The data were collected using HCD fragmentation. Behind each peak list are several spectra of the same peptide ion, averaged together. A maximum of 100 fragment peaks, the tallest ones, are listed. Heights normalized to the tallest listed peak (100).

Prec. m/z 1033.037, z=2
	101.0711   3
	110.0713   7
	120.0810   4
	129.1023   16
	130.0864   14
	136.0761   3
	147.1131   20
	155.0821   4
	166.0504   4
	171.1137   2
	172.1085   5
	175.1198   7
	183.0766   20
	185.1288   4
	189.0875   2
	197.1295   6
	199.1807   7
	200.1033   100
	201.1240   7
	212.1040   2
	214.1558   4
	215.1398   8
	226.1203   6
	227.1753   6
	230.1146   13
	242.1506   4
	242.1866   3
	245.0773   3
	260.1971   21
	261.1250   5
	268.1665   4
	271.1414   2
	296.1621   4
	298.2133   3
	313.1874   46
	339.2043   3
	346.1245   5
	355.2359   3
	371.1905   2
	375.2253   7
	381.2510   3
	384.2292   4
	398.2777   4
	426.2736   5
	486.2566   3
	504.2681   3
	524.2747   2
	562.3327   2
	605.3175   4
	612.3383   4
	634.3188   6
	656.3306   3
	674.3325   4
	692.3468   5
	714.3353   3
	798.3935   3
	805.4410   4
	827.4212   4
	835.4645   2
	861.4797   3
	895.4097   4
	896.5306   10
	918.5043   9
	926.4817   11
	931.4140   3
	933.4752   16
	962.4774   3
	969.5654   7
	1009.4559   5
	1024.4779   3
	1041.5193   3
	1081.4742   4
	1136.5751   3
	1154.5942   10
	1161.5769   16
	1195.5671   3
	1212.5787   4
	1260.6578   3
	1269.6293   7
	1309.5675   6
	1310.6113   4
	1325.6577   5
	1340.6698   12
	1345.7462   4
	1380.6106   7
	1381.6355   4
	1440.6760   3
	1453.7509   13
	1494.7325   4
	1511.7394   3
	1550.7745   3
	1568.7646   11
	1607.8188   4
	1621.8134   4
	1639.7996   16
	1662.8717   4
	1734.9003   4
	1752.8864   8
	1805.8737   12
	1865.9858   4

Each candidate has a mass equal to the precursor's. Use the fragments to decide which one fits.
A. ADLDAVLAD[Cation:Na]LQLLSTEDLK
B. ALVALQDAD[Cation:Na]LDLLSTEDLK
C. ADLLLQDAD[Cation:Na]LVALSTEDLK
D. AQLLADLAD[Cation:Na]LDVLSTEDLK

Best fit: D
Number of matched b and y ions: 10 for A, 12 for B, 9 for C and 22 for D.

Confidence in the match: firm, 99%
Annotation:
- 101.0711: immonium Q
- 129.1023: y1-18
- 130.0864: y1-17
- 147.1131: y1
- 172.1085: a2
- 183.0766: b2-17
- 185.1288: internal-LA
- 189.0875: internal-ST
- 199.1807: internal-LL-28
- 200.1033: b2
- 201.1240: internal-LS
- 214.1558: internal-QL-28
- 227.1753: internal-LL
- 242.1506: internal-QL
- 242.1866: y2-18
- 245.0773: internal-ED
- 260.1971: y2
- 296.1621: b3-17
- 298.2133: internal-LLA
- 313.1874: b3
- 346.1245: internal-TED
- 355.2359: internal-QLL
- 371.1905: internal-ADLA
- 375.2253: y3
- 398.2777: a4
- 426.2736: b4
- 486.2566: y4-18
- 504.2681: y4
- 605.3175: y5
- 612.3383: b6
- 674.3325: y6-18
- 692.3468: y6
- 805.4410: y7
- 933.4752: b9
- 1161.5769: b11
- 1260.6578: b12
- 1269.6293: y11
- 1340.6698: y12
- 1453.7509: y13
- 1550.7745: y14-18
- 1568.7646: y14
- 1621.8134: y15-18
- 1639.7996: y15
- 1734.9003: y16-18
- 1752.8864: y16
- 1805.8737: b17
- 1865.9858: y17